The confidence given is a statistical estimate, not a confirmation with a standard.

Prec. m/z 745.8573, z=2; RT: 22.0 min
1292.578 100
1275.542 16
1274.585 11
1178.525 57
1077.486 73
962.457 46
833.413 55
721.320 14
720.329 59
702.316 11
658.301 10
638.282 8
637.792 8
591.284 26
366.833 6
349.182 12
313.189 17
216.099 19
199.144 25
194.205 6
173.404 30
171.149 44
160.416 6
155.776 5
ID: VVNTDEIENQSSR, secure
Explained intensity: 88%
Bonds covered: 8 of 12
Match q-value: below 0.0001
Protein: 3-mercaptopyruvate sulfurtransferase (sseA, A0A0D8FQA2)
Position in protein: 152-164
Protein's organism: Ferrimicrobium acidiphilum
Stretches of unproven order: N9-Q10, S11-R13
Fragment matches:
171.15 a2+
199.14 b2+
216.10 internal NT
313.19 b3+
349.18 y3+
591.28 y5+
637.79 y11-H2O++
638.28 y11-NH3++
658.30 b6+
702.32 y6-H2O+
720.33 y6+
833.41 y7+
962.46 y8+
1077.49 y9+
1178.53 y10+
1275.54 y11-NH3+
1292.58 y11+

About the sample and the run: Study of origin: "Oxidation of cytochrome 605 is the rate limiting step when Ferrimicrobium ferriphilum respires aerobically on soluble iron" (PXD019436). Sample source (organism): Ferrimicrobium acidiphilum DSM 19497. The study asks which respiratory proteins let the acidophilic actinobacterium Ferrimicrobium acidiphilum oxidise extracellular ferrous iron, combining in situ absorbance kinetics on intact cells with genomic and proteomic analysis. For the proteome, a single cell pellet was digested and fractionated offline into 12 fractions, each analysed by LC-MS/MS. Experimental condition: strain: DSM 19497; material: cells. The protease used was trypsin. Fragmentation: HCD; instrument: Orbitrap Fusion.